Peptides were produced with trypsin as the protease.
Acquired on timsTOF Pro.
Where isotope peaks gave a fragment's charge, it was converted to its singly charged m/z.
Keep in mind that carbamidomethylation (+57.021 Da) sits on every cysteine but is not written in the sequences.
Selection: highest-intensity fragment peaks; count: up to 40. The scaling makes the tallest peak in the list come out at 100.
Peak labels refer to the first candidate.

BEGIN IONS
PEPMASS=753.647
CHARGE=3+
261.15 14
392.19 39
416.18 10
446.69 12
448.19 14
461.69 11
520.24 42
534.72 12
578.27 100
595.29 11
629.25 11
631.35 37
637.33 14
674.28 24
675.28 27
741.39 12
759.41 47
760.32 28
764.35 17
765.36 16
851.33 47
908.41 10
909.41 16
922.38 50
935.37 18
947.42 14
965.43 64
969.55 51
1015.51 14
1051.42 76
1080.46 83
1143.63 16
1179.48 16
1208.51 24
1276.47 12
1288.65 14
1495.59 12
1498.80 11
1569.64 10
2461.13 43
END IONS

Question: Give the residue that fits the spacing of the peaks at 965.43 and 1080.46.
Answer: It works out to 115.03, which fits aspartate (D) (residue mass 115.03).

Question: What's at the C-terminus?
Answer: Lysine [K].

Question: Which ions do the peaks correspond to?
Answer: 261.15 y2 +NK | 392.19 y3 +M | 578.27 y4 +W | 764.35 y5 +W | 908.41 y7 +SG | 965.43 y8 +G | 1080.46 y9 +D | 1208.51 y10 +Q | 520.24 b4 | 851.33 b7 +GNC | 922.38 b8 +A | 461.69 b8²⁺ | 1051.42 b9 +E | 1179.48 b10 +Q | 1495.59 b14 | 947.42 y8-H2O | 674.28 b6-NH3 | 1276.47 b11-H2O

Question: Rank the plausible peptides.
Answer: DKFEGNCAEQDGSGWWMNK, 99%

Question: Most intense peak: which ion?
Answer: The peak at m/z 578.27 is the ion y4, which here means the last 4 residues (WMNK), charge 1+.